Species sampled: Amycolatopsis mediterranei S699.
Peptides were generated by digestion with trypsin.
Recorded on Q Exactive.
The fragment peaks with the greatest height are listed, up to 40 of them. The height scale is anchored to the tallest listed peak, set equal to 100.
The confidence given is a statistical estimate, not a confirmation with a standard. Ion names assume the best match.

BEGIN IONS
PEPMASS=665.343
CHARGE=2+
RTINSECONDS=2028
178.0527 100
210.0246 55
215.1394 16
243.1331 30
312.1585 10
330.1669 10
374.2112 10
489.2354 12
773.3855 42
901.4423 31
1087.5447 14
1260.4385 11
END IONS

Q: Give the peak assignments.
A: 215.1394 a2, 243.1331 b2, 312.1585 b3-18, 330.1669 b3, 374.2112 y3, 489.2354 y4, 773.3855 y7, 901.4423 y8, 1087.5447 y10

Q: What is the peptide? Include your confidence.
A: LESVQNAVDQAR (confidence 0.99)

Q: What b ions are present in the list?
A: b2 and b3.

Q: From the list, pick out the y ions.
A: y3, y4, y7, y8 and y10.

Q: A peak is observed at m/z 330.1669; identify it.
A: Peak m/z 330.1669 -> b3: the first 3 residues (LES), charge 1+.

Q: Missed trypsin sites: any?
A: Missed cleavages: none.